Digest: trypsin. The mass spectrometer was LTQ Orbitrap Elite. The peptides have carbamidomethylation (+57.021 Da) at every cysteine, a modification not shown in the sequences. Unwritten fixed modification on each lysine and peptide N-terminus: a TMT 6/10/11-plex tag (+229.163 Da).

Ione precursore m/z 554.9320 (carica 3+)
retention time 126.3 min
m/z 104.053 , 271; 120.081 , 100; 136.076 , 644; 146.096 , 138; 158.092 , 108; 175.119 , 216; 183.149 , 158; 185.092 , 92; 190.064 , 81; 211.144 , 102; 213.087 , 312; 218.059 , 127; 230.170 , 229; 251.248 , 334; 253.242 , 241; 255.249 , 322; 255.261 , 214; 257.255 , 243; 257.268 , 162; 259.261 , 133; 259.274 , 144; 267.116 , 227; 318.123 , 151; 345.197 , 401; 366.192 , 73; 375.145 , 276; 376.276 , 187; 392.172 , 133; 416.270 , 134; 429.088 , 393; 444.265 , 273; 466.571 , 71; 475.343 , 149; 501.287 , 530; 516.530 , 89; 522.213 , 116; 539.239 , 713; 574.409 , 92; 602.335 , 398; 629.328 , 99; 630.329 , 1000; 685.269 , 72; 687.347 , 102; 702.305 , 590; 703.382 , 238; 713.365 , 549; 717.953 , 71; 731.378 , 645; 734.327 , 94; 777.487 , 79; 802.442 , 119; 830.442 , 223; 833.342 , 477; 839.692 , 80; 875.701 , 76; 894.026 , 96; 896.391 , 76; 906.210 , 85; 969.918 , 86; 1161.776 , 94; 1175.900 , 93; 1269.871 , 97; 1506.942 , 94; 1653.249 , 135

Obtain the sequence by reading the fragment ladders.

Precursor record: m/z 554.9320 | charge 3+ | neutral mass 1661.774 Da.

y-ion ladder, read starting at the C-terminus, from H2O plus a proton (19.018):
y1 175.119: +156.101 = R
y3 392.172: +217.053 = a gap that fits C(+57.02) + G (order open)
y4 539.239: +147.067 = F
y5 702.305: +163.066 = Y
y6 833.342: +131.037 = M
From the last y ion to the intact peptide (MH+): 829.44 = residues left unassigned

Take a proton (1.007) as the start and read the b series from the N-terminus:
b1 345.197: +344.190 = D with the terminal +229.16
b2 444.265: +99.068 = V
b3 501.287: +57.022 = G
b4 630.329: +129.042 = E
b5 731.378: +101.049 = T
b6 830.442: +99.064 = V

Together the steps give DVGETVMYF(217.053 Da)R, with each open stretch written as its mass.

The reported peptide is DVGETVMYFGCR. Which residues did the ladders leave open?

Gap 217.053 -> GC(cam) (217.052)
Whole peptide: calculated 1661.774 Da, measured 1661.774.

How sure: 0.99
Interpreted peaks: {"104.05": "imm M", "120.08": "imm F", "136.08": "imm Y", "158.09": "y1-NH3", "175.12": "y1", "190.06": "internal-GC-CO", "218.06": "internal-GC", "230.17": "whole tag", "318.12": "y2-NH3", "345.20": "b1", "375.15": "y3-NH3", "392.17": "y3", "416.27": "a2", "444.27": "b2", "501.29": "b3", "522.21": "y4-NH3", "539.24": "y4", "602.34": "a4", "630.33": "b4", "685.27": "y5-NH3", "702.31": "y5", "703.38": "a5", "713.37": "b5-H2O", "731.38": "b5", "830.44": "b6", "833.34": "y6"}